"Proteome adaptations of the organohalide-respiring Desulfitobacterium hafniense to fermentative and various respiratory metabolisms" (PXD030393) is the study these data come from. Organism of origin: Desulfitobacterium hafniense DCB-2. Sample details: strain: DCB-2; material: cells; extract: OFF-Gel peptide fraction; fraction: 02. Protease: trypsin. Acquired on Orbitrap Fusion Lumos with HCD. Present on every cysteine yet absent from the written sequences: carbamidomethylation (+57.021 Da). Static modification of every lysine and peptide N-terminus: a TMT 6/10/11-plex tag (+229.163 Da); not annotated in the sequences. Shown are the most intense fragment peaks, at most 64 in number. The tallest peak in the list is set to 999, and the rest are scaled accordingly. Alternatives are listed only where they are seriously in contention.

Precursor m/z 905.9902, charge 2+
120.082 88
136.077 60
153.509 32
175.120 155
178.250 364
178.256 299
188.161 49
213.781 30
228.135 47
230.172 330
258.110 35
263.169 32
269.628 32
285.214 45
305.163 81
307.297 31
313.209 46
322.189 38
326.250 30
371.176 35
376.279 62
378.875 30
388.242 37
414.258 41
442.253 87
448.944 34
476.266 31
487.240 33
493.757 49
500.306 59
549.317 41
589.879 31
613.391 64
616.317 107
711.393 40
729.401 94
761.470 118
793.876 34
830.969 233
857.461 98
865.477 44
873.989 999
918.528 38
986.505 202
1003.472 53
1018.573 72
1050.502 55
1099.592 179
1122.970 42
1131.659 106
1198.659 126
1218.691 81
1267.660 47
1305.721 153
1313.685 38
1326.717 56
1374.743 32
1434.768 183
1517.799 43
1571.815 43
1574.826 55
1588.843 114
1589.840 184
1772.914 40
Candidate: M[Oxidation]ESSLQELVQVFR (confidence 99%)
Calculated monoisotopic mass: 1809.9498 Da
Bond coverage: 9 of 12
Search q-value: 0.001
Protein: Serine/threonine protein kinase (Dhaf_2036, B8FRF8)
Organism: Desulfitobacterium hafniense
Residues whose order the peaks leave open: Q6-E7, L8-V9, Q10-V11
Marked peaks:
mz,ion
175.120,y1+
322.189,y2+
549.317,y4+
761.470,y6+
1018.573,y8+
1131.659,y9+
1218.691,y10+
1305.721,y11+
1434.768,y12+
1050.502,b7+
305.163,y2-NH3+
442.253,b2-CH4SO+
616.317,b4-CH4SO+
729.401,b5-CH4SO+
857.461,b6-CH4SO+
986.505,b7-CH4SO+
1099.592,b8-CH4SO+
1198.659,b9-CH4SO+
1326.717,b10-CH4SO+
873.989,precursor-CH4SO++
120.082,F immonium
230.172,cleaved tag